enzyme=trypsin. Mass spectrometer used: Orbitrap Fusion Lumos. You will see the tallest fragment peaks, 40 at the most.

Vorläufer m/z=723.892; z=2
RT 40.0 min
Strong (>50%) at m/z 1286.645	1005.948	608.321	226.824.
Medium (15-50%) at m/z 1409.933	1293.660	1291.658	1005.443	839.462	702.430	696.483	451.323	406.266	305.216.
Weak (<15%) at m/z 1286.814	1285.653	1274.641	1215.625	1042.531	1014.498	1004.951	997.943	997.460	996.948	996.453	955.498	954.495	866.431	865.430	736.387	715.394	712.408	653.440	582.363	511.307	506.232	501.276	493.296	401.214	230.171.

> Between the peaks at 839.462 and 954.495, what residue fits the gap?
The residue mass of asparagine (N) with deamidation is 115.027, which matches the gap of 115.033.

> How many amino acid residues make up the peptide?
It contains 8 residues.

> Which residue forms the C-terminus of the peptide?
Lysine, written K.

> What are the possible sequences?
(+304.21)-TSN(+0.98)GAEMK(+304.21) [99%]

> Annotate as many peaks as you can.
305.216 = whole tag | 406.266 = b(1) | 451.323 = y(1) | 493.296 = b(2) | 582.363 = y(2) | 608.321 = b(3) | 715.394 = p-NH3++ | 736.387 = b(5) | 839.462 = y(5) | 865.430 = b(6) | 954.495 = y(6) | 955.498 = y(6) iso1 | 996.453 = b(7)

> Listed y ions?
y1, y2, y5 and y6.

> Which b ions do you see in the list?
b1, b2, b3, b5, b6 and b7.

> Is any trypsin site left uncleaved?
Count: 0.

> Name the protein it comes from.
Transcriptional regulator, AraC family (araC, Q6MPN7), residues 20 to 27.